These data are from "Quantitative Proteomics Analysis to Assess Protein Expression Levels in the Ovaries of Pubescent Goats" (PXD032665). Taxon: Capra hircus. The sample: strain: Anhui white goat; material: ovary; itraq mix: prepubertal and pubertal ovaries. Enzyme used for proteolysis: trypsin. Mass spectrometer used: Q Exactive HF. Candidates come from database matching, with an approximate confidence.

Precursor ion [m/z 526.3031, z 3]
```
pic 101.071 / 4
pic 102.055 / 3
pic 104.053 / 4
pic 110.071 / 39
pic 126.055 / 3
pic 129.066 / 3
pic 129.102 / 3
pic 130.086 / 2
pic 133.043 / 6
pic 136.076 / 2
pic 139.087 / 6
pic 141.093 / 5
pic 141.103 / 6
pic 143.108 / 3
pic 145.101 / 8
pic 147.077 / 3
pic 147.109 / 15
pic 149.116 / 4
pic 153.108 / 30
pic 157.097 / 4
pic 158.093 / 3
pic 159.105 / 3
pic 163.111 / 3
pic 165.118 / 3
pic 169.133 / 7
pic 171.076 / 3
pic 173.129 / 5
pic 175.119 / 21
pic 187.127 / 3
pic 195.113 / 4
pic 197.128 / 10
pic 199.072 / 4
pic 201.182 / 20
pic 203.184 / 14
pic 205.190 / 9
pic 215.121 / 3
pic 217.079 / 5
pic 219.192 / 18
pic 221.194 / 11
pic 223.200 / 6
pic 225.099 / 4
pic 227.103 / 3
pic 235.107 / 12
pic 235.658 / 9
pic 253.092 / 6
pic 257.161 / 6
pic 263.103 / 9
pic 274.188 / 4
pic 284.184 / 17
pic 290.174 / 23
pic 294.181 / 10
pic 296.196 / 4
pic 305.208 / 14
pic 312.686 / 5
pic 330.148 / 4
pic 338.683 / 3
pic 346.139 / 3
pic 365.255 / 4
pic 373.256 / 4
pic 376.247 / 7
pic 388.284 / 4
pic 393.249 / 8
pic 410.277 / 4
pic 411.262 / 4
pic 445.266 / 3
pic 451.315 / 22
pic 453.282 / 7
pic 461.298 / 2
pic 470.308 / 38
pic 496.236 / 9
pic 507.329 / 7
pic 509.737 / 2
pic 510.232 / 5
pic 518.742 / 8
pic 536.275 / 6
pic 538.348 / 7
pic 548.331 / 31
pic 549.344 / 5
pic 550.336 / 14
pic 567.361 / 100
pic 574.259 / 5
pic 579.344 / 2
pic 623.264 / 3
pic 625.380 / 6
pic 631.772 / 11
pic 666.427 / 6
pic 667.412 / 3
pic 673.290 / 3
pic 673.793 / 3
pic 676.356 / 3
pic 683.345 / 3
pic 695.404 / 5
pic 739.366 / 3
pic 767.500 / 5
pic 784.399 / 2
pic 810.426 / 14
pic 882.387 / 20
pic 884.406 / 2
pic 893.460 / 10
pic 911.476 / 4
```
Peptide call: K(+304.21)DFDTVPPVVR, probability 98%
Formula: C65[13C]7H117N18[15N]O20 | Mass error: -3.3 ppm | Share of listed intensity explained: 37% | Bond coverage: 9 of 10 | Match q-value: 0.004 | Precursor neutral mass: 1575.887 Da | Order not shown by the fragments: K1-D2
Fragment assignments:
175.12 → y1
274.19 → y2
373.26 → y3
470.31 → y4
235.66 → y4²⁺
567.36 → y5
284.18 → y5²⁺
666.43 → y6
548.33 → b2
695.40 → b3
810.43 → b4
911.48 → b5
158.09 → y1-NH3
257.16 → y2-NH3
453.28 → y4-NH3
550.34 → y5-NH3
893.46 → b5-H2O
667.41 → a3
294.18 → int. VPP
296.20 → int. PVV
393.25 → int. VPPV